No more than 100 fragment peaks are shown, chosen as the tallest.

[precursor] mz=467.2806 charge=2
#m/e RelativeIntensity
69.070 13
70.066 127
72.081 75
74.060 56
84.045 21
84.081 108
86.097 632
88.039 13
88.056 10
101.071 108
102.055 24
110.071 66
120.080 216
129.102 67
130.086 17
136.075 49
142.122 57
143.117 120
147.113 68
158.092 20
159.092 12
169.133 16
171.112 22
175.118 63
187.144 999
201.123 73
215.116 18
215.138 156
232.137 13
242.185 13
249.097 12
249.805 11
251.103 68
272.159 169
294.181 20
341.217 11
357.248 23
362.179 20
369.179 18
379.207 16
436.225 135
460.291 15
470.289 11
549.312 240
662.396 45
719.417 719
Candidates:
- TIGILGFGR | 99%
Molecular formula: C43H72N12O11 | Share of listed intensity explained: 77% | Cleavages seen: 7 of 8 | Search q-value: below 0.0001 | Protein match: Glyoxylate reductase/hydroxypyruvate reductase (MEDL_9435, A0A8S3QIS5) | Taxon: Mytilus edulis | Residues the ladder does not order: T1-I2
Marked peaks:
ion	m/z
y1	175.118
y2	232.137
y3	379.207
y4	436.225
y5	549.312
y6	662.396
y7	719.417
b2	215.138
b3	272.159
y1-NH3	158.092
y2-NH3	215.116
y3-NH3	362.179
a1	74.060
a2	187.144
internal IG-CO	143.117
internal IG	171.112
internal GILG	341.217
Imm-L/I	86.097
Imm-F	120.080

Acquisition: The sample was taken from Mytilus edulis. Sample details: material: digestive gland mitochondria; extract: phosphoprotein enrichment; treatment: hypoxia-reoxygenation (10 min anoxia, 15 min reoxygenation). The digestion used trypsin. Data were collected on Q Exactive.